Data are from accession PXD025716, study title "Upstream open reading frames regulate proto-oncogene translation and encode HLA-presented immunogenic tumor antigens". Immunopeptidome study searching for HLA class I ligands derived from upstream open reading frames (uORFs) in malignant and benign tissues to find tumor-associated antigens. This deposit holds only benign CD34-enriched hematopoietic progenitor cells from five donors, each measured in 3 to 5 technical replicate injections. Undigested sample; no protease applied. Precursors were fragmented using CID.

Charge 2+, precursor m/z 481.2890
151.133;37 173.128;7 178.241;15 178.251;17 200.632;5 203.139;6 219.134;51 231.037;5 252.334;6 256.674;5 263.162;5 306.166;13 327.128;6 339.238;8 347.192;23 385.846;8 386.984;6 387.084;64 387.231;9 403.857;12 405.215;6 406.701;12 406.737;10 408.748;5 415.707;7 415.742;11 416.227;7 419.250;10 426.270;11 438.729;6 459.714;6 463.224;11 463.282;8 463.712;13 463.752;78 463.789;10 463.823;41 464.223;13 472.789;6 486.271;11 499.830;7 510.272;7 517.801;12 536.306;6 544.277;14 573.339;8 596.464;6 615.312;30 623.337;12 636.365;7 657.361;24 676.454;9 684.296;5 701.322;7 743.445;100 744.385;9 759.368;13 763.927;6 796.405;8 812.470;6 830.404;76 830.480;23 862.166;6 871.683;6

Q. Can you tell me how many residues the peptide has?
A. Residues: 9.

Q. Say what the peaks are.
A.
- 219.134: y2 +SL
- 536.306: y5 +FGI
- 623.337: y6 +S
- 339.238: b3 +KPL
- 426.270: b4 +S
- 573.339: b5 +F
- 743.445: b7 +GI
- 830.480: b8 +S
- 415.742: b8(2+)
- 812.470: b8-H2O
- 406.737: b8-H2O(2+)
- 405.215: internal-LSFG

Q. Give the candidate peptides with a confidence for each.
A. {"KPLSFGISL": "99%"}
Probable co-eluting peptide: VPSPYLSSL, charge 2, m/z 481.76; its peaks: y3 306.166, y4 419.250, b5 544.277, b6 657.361